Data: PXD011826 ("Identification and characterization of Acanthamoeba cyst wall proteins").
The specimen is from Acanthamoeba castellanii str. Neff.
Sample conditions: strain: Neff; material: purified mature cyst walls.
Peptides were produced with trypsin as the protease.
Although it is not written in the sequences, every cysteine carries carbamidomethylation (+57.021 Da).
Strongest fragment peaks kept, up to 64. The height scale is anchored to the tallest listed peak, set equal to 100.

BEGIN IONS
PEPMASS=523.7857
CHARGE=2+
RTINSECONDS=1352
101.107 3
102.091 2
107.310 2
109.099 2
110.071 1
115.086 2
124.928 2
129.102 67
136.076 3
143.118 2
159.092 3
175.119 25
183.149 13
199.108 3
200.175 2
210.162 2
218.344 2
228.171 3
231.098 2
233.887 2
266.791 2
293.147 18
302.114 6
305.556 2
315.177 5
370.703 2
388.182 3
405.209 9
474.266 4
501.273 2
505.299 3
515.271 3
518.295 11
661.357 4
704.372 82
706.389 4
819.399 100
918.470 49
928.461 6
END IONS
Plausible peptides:
- KVDWLTER: confident, 99%
Modifications: none
Chemical formula: C47H75N13O14
Mass error: +1.1 ppm
Bond coverage: 6 of 7
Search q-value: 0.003
Taxon: Acanthamoeba castellanii
Ion assignments:
y1+ +R 175.119
y3+ +TE 405.209
y4+ +L 518.295
y5+ +W 704.372
y6+ +D 819.399
y7+ +V 918.470
b2+ +KV 228.171
y3-NH3+ 388.182
b2-H2O+ 210.162
a1+ 101.107
a2+ 200.175
parent-NH3++ 515.271
internal TE 231.098
internal DW 302.114
imm. W 159.092